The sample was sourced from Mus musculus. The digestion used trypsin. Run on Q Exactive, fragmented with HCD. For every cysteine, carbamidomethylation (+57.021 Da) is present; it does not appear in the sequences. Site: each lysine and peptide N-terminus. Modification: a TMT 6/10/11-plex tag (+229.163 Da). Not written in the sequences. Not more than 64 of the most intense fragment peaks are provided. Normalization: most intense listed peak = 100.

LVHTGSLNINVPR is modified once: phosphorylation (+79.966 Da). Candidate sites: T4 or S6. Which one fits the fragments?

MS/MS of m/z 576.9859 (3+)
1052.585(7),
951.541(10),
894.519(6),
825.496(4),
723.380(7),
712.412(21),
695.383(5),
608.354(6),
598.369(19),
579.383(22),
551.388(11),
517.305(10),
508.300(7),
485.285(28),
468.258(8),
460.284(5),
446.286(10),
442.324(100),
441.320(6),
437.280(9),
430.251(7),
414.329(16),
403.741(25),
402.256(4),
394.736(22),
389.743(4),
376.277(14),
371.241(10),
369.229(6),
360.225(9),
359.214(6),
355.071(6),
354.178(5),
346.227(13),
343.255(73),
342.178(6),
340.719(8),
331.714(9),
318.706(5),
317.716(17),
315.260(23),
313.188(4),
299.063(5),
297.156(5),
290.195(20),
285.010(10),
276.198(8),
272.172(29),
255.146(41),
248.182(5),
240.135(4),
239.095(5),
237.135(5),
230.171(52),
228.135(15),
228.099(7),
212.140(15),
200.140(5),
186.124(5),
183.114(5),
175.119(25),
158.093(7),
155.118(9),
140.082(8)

The site of modification is S6; the peptide is LVHTGS[+79.9663]LNINVPR. A modification at S6 accounts for b4++ at 340.719 and b5++ at 369.229, whereas one at T4 does not.

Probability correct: 95%
Peak labels:
158.093 → y1-NH3
175.119 → y1
186.124 → y3++
200.140 → internal LN-CO
228.135 → internal LN
230.171 → cleaved tag
237.135 → internal VH
255.146 → y2-NH3
272.172 → y2
290.195 → b3++
315.260 → a1
331.714 → b4-H2O++
340.719 → b4++
342.178 → internal NIN
343.255 → b1
360.225 → b5-H2O++
369.229 → b5++
371.241 → y3
403.741 → b6-H3PO4++
414.329 → a2
442.324 → b2
460.284 → b7-H3PO4++
468.258 → y4-NH3
485.285 → y4
517.305 → b8-H3PO4++
551.388 → a3
579.383 → b3
598.369 → y5
695.383 → y6-NH3
712.412 → y6
825.496 → y7
894.519 → y8-H3PO4
951.541 → y9-H3PO4
1052.585 → y10-H3PO4